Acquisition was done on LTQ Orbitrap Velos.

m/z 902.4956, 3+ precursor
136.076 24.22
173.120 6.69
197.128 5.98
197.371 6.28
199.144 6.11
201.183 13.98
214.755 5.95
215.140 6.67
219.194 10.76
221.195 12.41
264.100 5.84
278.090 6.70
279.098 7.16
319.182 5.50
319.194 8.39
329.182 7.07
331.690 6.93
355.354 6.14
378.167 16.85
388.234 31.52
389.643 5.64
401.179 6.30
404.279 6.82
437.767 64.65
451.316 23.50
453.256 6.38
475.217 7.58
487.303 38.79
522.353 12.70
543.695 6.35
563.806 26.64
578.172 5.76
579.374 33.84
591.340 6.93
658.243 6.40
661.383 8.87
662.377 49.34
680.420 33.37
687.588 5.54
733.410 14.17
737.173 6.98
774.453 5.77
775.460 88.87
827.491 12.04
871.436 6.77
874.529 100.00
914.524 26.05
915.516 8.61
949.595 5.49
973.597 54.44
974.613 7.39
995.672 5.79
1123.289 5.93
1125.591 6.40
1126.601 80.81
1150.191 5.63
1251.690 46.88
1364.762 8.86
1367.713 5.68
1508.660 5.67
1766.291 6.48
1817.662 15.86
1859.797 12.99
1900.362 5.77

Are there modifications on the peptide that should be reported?
Yes, specifically an iTRAQ 8-plex tag on the N-terminus and an iTRAQ 8-plex tag on K21.

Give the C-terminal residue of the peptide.
Lysine [K].

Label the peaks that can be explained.
451.316: y1 | 522.353: y2 | 579.374: y3 | 680.420: y4 | 827.491: y5 | 914.524: y6 | 1126.601: y8 | 563.806: y8^2+ | 591.340: b4 | 662.377: b5 | 775.460: b6 | 874.529: b7 | 973.597: b8 | 1251.690: b10 | 1364.762: b11 | 197.128: internal-IT-H2O | 199.144: internal-VV | 215.140: internal-IT | 279.098: internal-YD | 329.182: internal-ITN | 378.167: internal-VYD | 136.076: imm Y | 915.516: y6 isotope | 974.613: b8 isotope

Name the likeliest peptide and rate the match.
[+304.2054]-GASAAIVVYDITNPDSFTGAK[+304.2054]
How sure: almost certain

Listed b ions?
b4, b5, b6, b7, b8, b10 and b11.

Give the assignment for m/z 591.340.
The m/z 591.340 peak is b4, meaning the first 4 residues (GASA), charge 1+.